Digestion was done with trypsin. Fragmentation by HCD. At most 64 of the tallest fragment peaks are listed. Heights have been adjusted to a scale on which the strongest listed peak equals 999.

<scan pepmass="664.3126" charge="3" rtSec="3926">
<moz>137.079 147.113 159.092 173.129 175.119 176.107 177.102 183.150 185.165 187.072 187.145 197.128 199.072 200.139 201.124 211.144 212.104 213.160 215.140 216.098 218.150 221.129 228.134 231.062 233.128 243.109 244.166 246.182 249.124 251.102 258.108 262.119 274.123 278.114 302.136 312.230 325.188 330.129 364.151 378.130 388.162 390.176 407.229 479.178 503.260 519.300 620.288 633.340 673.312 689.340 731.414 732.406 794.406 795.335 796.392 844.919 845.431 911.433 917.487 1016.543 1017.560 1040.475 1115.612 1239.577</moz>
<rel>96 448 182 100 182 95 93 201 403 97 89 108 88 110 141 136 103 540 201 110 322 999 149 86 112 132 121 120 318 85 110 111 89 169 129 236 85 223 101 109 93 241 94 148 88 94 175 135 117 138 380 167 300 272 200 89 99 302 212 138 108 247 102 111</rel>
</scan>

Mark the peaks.
  147.113 y(1) +K
  246.182 y(2) +V
  519.300 y(4) +C[Carbamidomethyl]L
  633.340 y(5) +N
  911.433 y(7) +DY
  1040.475 y(8) +E
  262.119 b(2) +FN
  390.176 b(3) +Q
  503.260 b(4) +I

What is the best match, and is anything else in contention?
FNQIAETFEDYNC[Carbamidomethyl]LVK
Chance of being right: 0.99
Could also be: none

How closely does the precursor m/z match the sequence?
We calculate m/z 664.3120, so the error is +0.9 ppm.

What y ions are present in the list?
y1, y2, y4, y5, y7 and y8.

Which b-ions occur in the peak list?
b2, b3 and b4.